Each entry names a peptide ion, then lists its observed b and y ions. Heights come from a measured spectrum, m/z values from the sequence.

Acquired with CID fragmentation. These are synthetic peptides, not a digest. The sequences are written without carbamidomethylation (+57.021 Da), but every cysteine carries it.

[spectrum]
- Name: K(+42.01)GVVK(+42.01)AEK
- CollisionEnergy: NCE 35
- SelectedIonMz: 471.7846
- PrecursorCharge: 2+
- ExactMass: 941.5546
#m/z (Th)	intensity	assignment
147.113	8	y1
228.134	33	b2
298.692	12	b5++
327.203	99	b3
358.221	1	y6++
386.732	2	y7++
398.732	24	b7++
426.271	31	b4
517.298	48	y4
596.377	2	b5
616.366	100	y5
715.435	45	y6
772.456	35	y7
796.456	9	b7

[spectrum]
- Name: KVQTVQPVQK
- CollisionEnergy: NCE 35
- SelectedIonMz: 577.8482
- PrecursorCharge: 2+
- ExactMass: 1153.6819
#m/z (Th)	intensity	assignment
228.171	16	b2
275.171	13	y2
342.706	3	b6++
356.229	9	b3
374.240	5	y3
391.232	5	b7++
440.766	7	b8++
457.277	8	b4
464.267	5	y8++
471.293	100	y4
504.795	14	b9++
513.801	13	y9++
556.345	40	b5
599.351	19	y5
684.404	53	b6
698.420	28	y6
781.457	5	b7
799.467	63	y7
880.525	41	b8
927.526	64	y8
1008.584	23	b9
1026.594	58	y9

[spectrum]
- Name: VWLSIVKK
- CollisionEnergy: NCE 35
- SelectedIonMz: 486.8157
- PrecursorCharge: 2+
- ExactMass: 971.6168
#m/z (Th)	intensity	assignment
147.113	4	y1
275.208	4	y2
286.155	46	b2
344.242	1	y6++
374.276	5	y3
399.239	6	b3
413.763	2	b7++
437.281	18	y7++
574.392	36	y5
599.355	2	b5
687.476	100	y6
698.424	2	b6
826.519	4	b7
873.556	7	y7

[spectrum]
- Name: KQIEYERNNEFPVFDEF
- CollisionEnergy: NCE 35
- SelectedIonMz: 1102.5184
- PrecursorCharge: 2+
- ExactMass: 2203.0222
#m/z (Th)	intensity	assignment
499.287	2	b4
557.224	5	y4
588.294	12	b9++
652.815	1	b10++
662.351	2	b5
726.349	8	b11++
753.345	52	y6
774.876	6	b12++
791.393	4	b6
824.410	37	b13++
897.944	29	b14++
900.414	23	y7
947.495	8	b7
955.458	72	b15++
1019.979	44	b16++
1029.456	5	y8
1038.471	2	y16++
1061.537	4	b8
1175.580	7	b9
1304.623	32	b10
1413.643	9	y11
1451.691	100	b11
1542.686	4	y12
1548.744	2	b12
1647.812	8	b13
1705.749	6	y13
1834.792	4	y14
1947.876	4	y15

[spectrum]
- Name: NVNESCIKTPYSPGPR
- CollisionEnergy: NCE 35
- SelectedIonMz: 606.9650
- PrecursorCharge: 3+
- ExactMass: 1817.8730
#m/z (Th)	intensity	assignment
214.119	5	b2
387.201	7	y7++
426.246	4	y4
437.725	4	y8++
457.204	2	b4
473.227	1	b8++
501.772	4	y9++
513.278	3	y5
523.750	7	b9++
544.236	2	b5
558.314	3	y10++
572.277	8	b10++
638.329	3	y11++
676.341	2	y6
681.845	5	y12++
697.324	2	b12++
745.851	2	b13++
746.367	11	y13++
773.394	10	y7
774.362	6	b14++
803.388	100	y14++
817.351	4	b7
822.888	2	b15++
852.922	2	y15++
874.442	3	y8
945.446	17	b8
1046.494	2	b9

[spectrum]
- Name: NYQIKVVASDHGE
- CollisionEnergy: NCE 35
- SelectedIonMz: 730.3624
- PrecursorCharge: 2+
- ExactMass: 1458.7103
#m/z (Th)	intensity	assignment
278.114	9	b2
342.141	21	y3
357.656	4	y7++
373.713	4	b6++
406.172	47	b3
407.190	11	y8++
423.248	11	b7++
457.168	13	y4
458.766	2	b8++
471.238	9	y9++
502.282	15	b9++
519.256	34	b4
527.780	6	y10++
544.200	47	y5
559.796	11	b10++
591.809	28	y11++
615.237	87	y6
628.325	53	b11++
647.351	53	b5
656.836	100	b12++
673.341	34	y12++
714.305	77	y7
746.420	38	b6
813.374	64	y8
845.488	40	b7
916.525	34	b8
941.469	72	y9
1003.557	15	b9
1054.553	36	y10
1118.584	34	b10
1182.611	17	y11
1312.664	4	b12

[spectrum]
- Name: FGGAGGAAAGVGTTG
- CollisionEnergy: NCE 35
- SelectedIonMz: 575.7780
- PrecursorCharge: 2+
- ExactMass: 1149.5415
#m/z (Th)	intensity	assignment
177.087	5	y2
262.119	1	b3
278.135	3	y3
333.156	2	b4
335.156	24	y4
390.177	2	b5
434.225	6	y5
447.199	3	b6
491.246	43	y6
518.236	16	b7
562.283	23	y7
589.273	11	b8
633.320	15	y8
660.310	30	b9
704.357	4	y9
717.331	7	b10
761.379	3	y10
816.400	100	b11
818.400	8	y11
873.421	8	b12
889.437	2	y12
946.459	1	y13
974.469	20	b13
1003.480	3	y14

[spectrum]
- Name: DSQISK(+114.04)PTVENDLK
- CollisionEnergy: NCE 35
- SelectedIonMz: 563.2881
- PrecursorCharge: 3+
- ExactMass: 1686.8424
#m/z (Th)	intensity	assignment
203.066	3	b2
260.197	12	y2
331.125	16	b3
359.193	3	y6++
387.193	5	b6++
435.719	2	b7++
444.209	24	b4
458.243	55	y8++
486.243	1	b8++
489.267	4	y4
531.241	8	b5
535.777	8	b9++
579.312	23	y9++
600.299	1	b10++
618.309	14	y5
622.828	100	y10++
657.320	2	b11++
679.370	47	y11++
714.834	4	b12++
717.378	8	y6
743.399	18	y12++
771.376	2	b13++
773.379	13	b6
786.915	2	y13++
818.425	3	y7
915.478	14	y8
971.479	1	b8

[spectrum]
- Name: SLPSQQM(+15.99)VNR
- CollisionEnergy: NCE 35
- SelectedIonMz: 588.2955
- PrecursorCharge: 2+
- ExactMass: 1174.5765
#m/z (Th)	intensity	assignment
201.123	2	b2
289.162	2	y2
388.230	2	y3
488.237	100	y8++
535.266	2	y4
663.324	4	y5
791.383	2	y6
878.415	2	y7
887.429	1	b8
975.468	12	y8
1001.472	1	b9

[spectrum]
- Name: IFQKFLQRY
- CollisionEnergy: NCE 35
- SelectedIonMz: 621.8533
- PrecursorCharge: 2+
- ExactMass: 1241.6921
#m/z (Th)	intensity	assignment
182.081	6	y1
261.160	11	b2
338.182	7	y2
389.218	11	b3
427.748	5	y6++
466.241	21	y3
491.777	12	y7++
517.313	32	b4
531.316	100	b8++
565.311	38	y8++
579.325	28	y4
664.382	8	b5
726.393	55	y5
777.466	6	b6
854.488	29	y6
905.524	3	b7
982.547	21	y7
1061.625	20	b8

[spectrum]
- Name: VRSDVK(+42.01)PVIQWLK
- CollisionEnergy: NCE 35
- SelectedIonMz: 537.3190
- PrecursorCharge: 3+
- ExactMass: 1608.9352
#m/z (Th)	intensity	assignment
260.197	1	y2
364.208	100	b6++
412.735	4	b7++
442.274	81	y7++
446.276	3	y3
458.236	2	b4
462.269	11	b8++
518.811	12	b9++
527.326	8	y8++
557.304	6	b5
574.335	44	y4
582.840	4	b10++
675.880	3	b11++
687.419	10	y5
727.410	40	b6
732.422	12	b12++
786.487	3	y6
883.540	97	y7

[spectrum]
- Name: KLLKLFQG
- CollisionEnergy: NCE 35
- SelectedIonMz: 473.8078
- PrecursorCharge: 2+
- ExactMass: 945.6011
#m/z (Th)	intensity	assignment
204.098	13	y2
242.186	13	b2
351.166	11	y3
355.270	23	b3
372.263	6	b6++
436.292	26	b7++
464.250	6	y4
483.365	13	b4
592.345	23	y5
596.449	15	b5
705.429	92	y6
743.518	23	b6
818.513	100	y7